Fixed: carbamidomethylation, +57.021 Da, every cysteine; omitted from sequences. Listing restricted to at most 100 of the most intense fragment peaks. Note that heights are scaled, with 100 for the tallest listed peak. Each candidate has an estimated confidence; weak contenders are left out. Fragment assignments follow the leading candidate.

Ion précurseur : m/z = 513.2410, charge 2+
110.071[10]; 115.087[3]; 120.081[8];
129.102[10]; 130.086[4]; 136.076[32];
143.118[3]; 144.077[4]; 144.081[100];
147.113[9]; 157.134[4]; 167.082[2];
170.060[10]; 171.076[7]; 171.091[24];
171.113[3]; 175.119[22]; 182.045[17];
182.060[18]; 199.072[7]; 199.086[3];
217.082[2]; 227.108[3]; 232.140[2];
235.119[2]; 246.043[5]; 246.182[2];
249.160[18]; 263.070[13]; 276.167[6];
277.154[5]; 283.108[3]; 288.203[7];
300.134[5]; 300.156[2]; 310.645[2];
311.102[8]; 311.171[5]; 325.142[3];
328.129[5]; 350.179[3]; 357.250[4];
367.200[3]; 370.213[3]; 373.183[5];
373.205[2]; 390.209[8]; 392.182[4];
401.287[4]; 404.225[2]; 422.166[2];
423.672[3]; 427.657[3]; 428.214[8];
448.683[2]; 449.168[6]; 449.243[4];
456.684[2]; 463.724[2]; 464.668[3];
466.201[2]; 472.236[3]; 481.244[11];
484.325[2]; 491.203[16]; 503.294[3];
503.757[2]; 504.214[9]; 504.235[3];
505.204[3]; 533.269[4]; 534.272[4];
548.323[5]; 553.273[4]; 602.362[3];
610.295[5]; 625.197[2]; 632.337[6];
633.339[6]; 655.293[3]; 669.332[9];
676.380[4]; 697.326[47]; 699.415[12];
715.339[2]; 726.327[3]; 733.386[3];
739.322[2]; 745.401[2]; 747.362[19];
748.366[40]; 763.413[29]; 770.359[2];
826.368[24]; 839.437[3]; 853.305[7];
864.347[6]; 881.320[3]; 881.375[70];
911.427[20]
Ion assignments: 175.119 y1; 288.203 y2; 401.287 y3; 548.323 y4; 676.380 y5; 763.413 y6; 263.070 b2; 625.197 b5; 484.325 y4-64; 699.415 y6-64; 745.401 y6-18; 373.205 y6-18^2+; 199.072 b2-64; 481.244 p-64^2+; 504.235 p-18^2+
Rank 1: DM(+15.99)SQM(+15.99)ILR
How sure: very likely, 90%
Also possible: -
Modified residues: oxidation on M2 and oxidation on M5; Chemical formula: C40H72N12O15S2; Calculated monoisotopic mass: 1024.4682 Da; Bonds covered: 6 of 7; Source protein: Protein-arginine deiminase type-2 (PADI2, Q9Y2J8); Organism: Homo sapiens
Likely interfering peptide: IYDVEQTR (2+, m/z 512.26): 276.167 y2; 277.154 b2; 392.182 b3; 404.225 y3; 533.269 y4; 632.337 y5; 747.362 y6

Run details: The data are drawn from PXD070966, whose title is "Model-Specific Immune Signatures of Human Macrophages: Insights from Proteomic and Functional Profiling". The sample was obtained from Homo sapiens. The study compares the proteomes of primary human blood monocyte-derived macrophages with the macrophage-like cell line models THP-1 and BLaER1. Cells were left untreated or stimulated with IFN-gamma or IL-4 for 6, 24 or 48 hours and analysed by label-free proteomics alongside metabolic assays. These runs are primary macrophages from one donor, IFN-gamma-stimulated or untreated at 48 hours. The sample: material: PBMC-derived macrophages; treatment: IFN-gamma; dose: 10 ng/mL; time: 48 h; medium: RPMI-1640 with 5% human serum and M-CSF. enzyme=trypsin. Spectra from Orbitrap Exploris 480, fragmentation method HCD.